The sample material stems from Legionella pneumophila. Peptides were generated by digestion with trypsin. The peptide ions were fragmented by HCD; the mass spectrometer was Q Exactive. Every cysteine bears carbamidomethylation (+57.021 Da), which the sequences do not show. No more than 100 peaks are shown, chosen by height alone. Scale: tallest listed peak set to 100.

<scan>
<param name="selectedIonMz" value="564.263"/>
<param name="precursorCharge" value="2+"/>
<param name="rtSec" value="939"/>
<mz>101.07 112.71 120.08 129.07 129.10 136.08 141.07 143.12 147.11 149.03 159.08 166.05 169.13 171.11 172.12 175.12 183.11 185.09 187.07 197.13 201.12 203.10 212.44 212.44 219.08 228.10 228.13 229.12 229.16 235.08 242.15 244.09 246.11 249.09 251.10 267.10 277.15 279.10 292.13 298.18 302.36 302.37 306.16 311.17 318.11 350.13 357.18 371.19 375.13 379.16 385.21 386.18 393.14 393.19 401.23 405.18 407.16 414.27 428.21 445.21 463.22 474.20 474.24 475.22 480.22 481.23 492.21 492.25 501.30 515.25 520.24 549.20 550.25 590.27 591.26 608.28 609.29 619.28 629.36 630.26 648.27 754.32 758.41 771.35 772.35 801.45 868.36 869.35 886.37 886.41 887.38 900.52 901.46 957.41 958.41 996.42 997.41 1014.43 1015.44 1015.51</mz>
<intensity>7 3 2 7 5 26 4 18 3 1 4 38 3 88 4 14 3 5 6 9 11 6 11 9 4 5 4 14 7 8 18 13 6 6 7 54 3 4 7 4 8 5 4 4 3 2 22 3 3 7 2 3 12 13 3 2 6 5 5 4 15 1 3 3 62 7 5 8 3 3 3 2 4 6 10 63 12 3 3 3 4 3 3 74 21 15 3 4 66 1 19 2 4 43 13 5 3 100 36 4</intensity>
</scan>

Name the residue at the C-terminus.
R, that is, arginine.

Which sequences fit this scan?
LGAN(+0.98)YQSSMR
P(correct): 99%

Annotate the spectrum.
Imm-Q = 101.07, internal GA = 129.07, Imm-Y = 136.08, a2 = 143.12, internal AN(+0.98)-CO = 159.08, b2 = 171.11, b2 13C = 172.12, y1 = 175.12, internal AN(+0.98) = 187.07, internal SM = 219.08, b3 = 242.15, internal GAN(+0.98) = 244.09, internal N(+0.98)Y-CO = 251.10, internal N(+0.98)Y = 279.10, internal YQ = 292.13, y2 = 306.16, internal AN(+0.98)Y = 350.13, b4 = 357.18, internal YQS = 379.16, y6^2 = 386.18, y3 = 393.19, internal N(+0.98)YQ = 407.16, y4 = 480.22, y4 13C = 481.23, a5 = 492.25, b5 = 520.24, y5-H2O = 590.27, y5-NH3 = 591.26, y5 = 608.28, y5 13C = 609.29, y6-NH3 = 754.32, y6 = 771.35, y6 13C = 772.35, y7-H2O = 868.36, y7-NH3 = 869.35, y7 = 886.37, y7 13C = 887.38, y8 = 957.41, y8 13C = 958.41, y9-H2O = 996.42, y9-NH3 = 997.41, y9 = 1014.43, y9 13C = 1015.44